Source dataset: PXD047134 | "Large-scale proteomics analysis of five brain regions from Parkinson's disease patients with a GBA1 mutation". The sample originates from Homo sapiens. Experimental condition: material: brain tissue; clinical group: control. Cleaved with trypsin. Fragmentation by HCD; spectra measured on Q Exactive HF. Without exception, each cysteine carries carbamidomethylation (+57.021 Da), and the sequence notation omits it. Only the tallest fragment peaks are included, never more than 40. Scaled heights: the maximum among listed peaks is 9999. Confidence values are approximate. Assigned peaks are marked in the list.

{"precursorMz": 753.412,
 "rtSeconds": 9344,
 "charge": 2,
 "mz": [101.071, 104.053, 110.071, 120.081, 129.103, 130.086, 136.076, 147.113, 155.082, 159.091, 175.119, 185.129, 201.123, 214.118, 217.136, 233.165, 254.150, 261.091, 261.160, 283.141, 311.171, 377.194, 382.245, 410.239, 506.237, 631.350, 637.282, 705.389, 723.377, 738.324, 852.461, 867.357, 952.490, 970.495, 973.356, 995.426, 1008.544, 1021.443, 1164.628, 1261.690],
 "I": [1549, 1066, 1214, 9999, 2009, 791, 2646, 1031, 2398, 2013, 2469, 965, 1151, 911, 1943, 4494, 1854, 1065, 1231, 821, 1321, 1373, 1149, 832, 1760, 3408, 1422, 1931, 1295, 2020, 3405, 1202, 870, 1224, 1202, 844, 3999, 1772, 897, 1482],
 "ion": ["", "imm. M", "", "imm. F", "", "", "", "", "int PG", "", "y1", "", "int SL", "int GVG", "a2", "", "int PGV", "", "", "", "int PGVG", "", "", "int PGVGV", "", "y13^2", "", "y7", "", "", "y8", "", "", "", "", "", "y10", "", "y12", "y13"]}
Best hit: MLPGVGVFGTSLTAR - 0.90
Calculated mass: 1504.8072 Da | Intensity explained: 52% | Bonds covered: 6 of 14 | Taxon: Homo sapiens | Neutral mass: 1504.809 Da | Order taken from the database: M1-L2, G4-V5, G6-V7, G9-A14